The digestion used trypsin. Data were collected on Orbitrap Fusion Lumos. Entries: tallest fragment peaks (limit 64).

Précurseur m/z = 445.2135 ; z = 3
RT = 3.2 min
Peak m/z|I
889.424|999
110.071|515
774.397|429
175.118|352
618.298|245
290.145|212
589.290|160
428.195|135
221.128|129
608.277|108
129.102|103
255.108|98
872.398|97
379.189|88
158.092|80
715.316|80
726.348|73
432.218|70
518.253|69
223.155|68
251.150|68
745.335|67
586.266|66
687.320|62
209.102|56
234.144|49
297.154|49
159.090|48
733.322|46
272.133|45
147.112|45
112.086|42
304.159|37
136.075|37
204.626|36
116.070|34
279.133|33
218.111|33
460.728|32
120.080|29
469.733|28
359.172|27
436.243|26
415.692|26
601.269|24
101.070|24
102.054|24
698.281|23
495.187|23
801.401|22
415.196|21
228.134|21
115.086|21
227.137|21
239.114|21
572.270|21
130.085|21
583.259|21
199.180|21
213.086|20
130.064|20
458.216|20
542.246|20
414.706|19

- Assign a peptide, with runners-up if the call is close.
  HLNNEHALDDR - 99%

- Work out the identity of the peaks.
  102.054: imm(E)
110.071: imm(H)
112.086: imm(R-NH3)
158.092: y1-NH3
175.118: y1
223.155: a2
251.150: b2
272.133: y2-H2O
290.145: y2
428.195: y7++
518.253: y4
542.246: y9++
572.270: y5-NH3
589.290: y5
608.277: b5
726.348: y6
745.335: b6

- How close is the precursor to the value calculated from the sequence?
  Since the calculated m/z is 445.2130, the error works out to +1.2 ppm.